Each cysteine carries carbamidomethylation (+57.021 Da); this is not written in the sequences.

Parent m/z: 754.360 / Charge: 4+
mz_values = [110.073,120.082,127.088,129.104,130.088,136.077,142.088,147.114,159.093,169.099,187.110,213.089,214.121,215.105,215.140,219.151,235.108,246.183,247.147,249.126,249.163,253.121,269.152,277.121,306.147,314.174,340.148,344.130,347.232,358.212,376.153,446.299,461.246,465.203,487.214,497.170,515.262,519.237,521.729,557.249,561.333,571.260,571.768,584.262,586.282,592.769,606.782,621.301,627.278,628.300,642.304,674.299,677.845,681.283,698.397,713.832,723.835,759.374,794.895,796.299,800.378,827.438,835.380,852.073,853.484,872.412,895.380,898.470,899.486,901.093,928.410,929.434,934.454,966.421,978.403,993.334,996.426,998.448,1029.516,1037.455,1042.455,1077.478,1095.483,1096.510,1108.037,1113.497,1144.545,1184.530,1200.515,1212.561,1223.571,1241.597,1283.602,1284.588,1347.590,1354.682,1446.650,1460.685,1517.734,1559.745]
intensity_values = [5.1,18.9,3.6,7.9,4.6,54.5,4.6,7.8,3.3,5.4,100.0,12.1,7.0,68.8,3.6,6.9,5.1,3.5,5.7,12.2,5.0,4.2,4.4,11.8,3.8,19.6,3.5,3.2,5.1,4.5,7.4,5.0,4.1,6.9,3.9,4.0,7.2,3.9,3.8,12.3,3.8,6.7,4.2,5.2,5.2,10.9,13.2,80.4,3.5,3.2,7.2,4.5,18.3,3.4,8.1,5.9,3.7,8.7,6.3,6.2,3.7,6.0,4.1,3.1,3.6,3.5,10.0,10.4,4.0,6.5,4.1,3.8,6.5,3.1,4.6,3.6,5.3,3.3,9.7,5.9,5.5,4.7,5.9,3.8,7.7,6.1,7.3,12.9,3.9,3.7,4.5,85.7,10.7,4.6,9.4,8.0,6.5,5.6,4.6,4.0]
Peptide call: DVVFMAHPSQENAAYLPDMAEHDVTVK
Certainty: 0.99
Other contenders: none
Modified residues: none
Monoisotopic mass: 3013.3950 Da
Bond coverage: 18 of 26
Protein: Xaa-Arg dipeptidase (PM20D2, Q8IYS1)
Organism: Homo sapiens
Order not shown by the fragments: D1-V2, M5-H7, P8-A13
What each peak is: 187.11 -> a_2, 1241.60 -> y_11, 621.30 -> y_11++, 215.11 -> b_2, 136.08 -> immonium Y, 314.17 -> b_3, 120.08 -> immonium F, 677.85 -> y_12++, 213.09 -> int PD, 898.47 -> y_8, 1029.52 -> y_9, 759.37 -> y_13++, 698.40 -> y_6, 1354.68 -> y_12, 129.10 -> y_1-H2O, 147.11 -> y_1, 1108.04 -> y_20++, 1144.55 -> y_10, 515.26 -> y_9++, 219.15 -> int VF-CO, 901.09 -> y_24+++, 794.90 -> y_14++, 827.44 -> y_7, 713.83 -> b_13++, 247.15 -> int VF, 110.07 -> immonium H, 347.23 -> y_3, 235.11 -> int AY, 446.30 -> y_4, 1517.73 -> y_13, 130.09 -> y_1-NH3, 1223.57 -> b_11-H2O, 461.25 -> b_4, 487.21 -> int FMAH, 561.33 -> y_5, 306.15 -> int AAY, 800.38 -> b_7, 215.14 -> y_4-NH3++, 627.28 -> int PSQENA, 340.15 -> int MAH, 246.18 -> y_2, 344.13 -> int PDM, 852.07 -> y_23+++

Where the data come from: The material is from Homo sapiens. Ions fragmented via HCD.